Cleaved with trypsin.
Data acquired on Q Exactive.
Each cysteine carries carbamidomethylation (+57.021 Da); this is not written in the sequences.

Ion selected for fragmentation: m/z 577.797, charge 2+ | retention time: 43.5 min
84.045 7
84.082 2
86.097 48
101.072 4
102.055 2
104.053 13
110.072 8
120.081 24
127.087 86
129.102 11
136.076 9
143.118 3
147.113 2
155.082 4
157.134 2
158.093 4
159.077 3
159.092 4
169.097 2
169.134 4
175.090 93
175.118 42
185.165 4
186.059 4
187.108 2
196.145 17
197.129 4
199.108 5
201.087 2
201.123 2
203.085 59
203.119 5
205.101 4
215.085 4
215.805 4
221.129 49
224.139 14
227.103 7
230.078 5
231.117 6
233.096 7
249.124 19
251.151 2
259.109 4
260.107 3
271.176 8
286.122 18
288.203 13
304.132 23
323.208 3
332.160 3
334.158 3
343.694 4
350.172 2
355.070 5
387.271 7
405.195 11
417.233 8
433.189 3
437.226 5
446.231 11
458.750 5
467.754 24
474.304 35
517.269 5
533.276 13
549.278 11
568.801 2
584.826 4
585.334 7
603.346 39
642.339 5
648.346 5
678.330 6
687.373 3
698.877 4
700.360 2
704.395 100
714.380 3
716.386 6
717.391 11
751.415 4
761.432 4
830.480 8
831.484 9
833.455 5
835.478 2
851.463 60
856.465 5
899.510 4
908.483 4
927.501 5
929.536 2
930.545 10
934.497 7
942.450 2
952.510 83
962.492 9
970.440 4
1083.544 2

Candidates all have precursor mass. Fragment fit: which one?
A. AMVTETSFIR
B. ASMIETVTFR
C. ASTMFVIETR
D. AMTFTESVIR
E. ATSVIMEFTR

Answer: D (AMTFTESVIR). Matched fragment ions of the b and y series: 5 for A, 3 for B, 3 for C, 11 for D and 2 for E.

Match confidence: 0.99
Ions assigned: 175.118 y1, 288.203 y2, 387.271 y3, 474.304 y4, 603.346 y5, 704.395 y6, 851.463 y7, 952.510 y8, 1083.544 y9, 203.085 b2, 304.132 b3, 158.093 y1-NH3, 271.176 y2-NH3, 585.334 y5-H2O, 687.373 y6-NH3, 343.694 y6-H2O(2+), 833.455 y7-H2O, 417.233 y7-H2O(2+), 934.497 y8-H2O, 467.754 y8-H2O(2+), 533.276 y9-H2O(2+), 286.122 b3-H2O, 433.189 b4-H2O, 175.090 a2, 169.097 internal SV-H2O, 187.108 internal SV, 205.101 internal MT-CO, 215.085 internal MT-H2O, 221.129 internal TF-CO, 233.096 internal MT, 249.124 internal TF, 332.160 internal TFT-H2O, 350.172 internal TFT, 84.045 Imm-E-H2O, 86.097 Imm-L/I, 102.055 Imm-E, 104.053 Imm-M, 120.081 Imm-F